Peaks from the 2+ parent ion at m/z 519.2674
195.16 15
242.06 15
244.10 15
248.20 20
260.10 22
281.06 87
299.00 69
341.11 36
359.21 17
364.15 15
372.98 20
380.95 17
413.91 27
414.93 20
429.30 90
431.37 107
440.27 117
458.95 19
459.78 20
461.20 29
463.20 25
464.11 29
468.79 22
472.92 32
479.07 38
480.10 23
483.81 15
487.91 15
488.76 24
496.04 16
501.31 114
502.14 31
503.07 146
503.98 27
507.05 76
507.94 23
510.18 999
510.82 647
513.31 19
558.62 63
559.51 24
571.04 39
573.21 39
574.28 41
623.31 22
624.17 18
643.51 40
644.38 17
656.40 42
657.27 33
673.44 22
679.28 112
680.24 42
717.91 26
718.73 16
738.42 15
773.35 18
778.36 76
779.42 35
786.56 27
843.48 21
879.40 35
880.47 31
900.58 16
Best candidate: TGTGWFGRR
Probability correct: 0.30
Neutral mass: 1036.520 Da
Fragment ions: 510.18 prec-H2O²⁺; 503.07 b5; 440.27 y7²⁺; 679.28 a7; 431.37 y7-H2O²⁺; 778.36 y6; 299.00 b4-H2O; 879.40 y7; 779.42 y6 M+1; 503.98 b5 M+1; 260.10 b3

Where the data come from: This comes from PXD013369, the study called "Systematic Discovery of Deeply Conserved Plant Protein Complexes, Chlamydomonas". Origin (species): Chlamydomonas reinhardtii. Co-fractionation mass spectrometry (CF-MS) of Chlamydomonas reinhardtii native protein extracts, used to find conserved plant protein complexes. Whole-organism extract of strain UTEX 90 was separated by size exclusion and by ion exchange chromatography. An attempted nuclear extract of the cell-wall-less strain UTEX 2337 was separated by size exclusion. Each fraction was analysed by LC-MS/MS. Recorded for this sample: run type: fraction series; strain: UTEX 2337 (cell wall-less); material: whole cells; extract: nuclear extract (CelLytic PN kit); method: size exclusion fractionation (BioSep-SEC-s4000), Orbitrap Fusion; fraction: 14. Digestion enzyme: trypsin. Expect fragment mass errors of up to 0.5 m/z.